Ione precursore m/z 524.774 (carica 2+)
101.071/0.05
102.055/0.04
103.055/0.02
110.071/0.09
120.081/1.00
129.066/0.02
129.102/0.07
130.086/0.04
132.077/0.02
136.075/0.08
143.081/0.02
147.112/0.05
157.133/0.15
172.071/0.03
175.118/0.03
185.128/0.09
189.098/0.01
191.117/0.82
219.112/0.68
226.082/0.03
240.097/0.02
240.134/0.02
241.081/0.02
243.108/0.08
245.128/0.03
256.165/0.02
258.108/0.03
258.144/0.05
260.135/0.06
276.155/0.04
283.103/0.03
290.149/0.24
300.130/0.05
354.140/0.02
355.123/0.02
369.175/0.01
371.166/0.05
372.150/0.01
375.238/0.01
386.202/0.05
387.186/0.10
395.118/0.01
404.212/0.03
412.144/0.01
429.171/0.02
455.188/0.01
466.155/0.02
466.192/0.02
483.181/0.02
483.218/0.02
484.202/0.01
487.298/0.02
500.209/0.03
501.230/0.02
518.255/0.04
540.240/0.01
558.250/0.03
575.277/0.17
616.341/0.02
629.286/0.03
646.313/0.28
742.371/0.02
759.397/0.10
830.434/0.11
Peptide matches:
1) AFAAIGEQNK (65%)
2) AFAIAGEQNK (30%)
The peaks leave doubt about the order of one residue pair.
Peak identities under the best match: {"Imm-F": 120.081, "a2": 191.117, "b2": 219.112, "b3": 290.149, "y5": 575.277, "int AI-CO": 157.133, "y8": 830.434, "y7": 759.397, "int AI": 185.128, "int QN": 243.108, "y1-H2O": 129.102, "Imm-Q": 101.071, "y1": 147.112, "y4": 518.255, "y1-NH3": 130.086, "Imm-E": 102.055, "int EQ": 258.108, "y5-NH3": 558.250, "int AAI": 256.165, "int EQ-H2O": 240.097, "int EQN-H2O": 354.140, "y4-NH3": 501.230, "int AA": 143.081, "int GEQN": 429.171, "y7-NH3": 742.371, "int EQN": 372.150}

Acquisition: Sample: Rattus norvegicus. Conditions of this sample: method: nanoLC-MS/MS, data-dependent acquisition, label-free. Proteolytic enzyme: trypsin.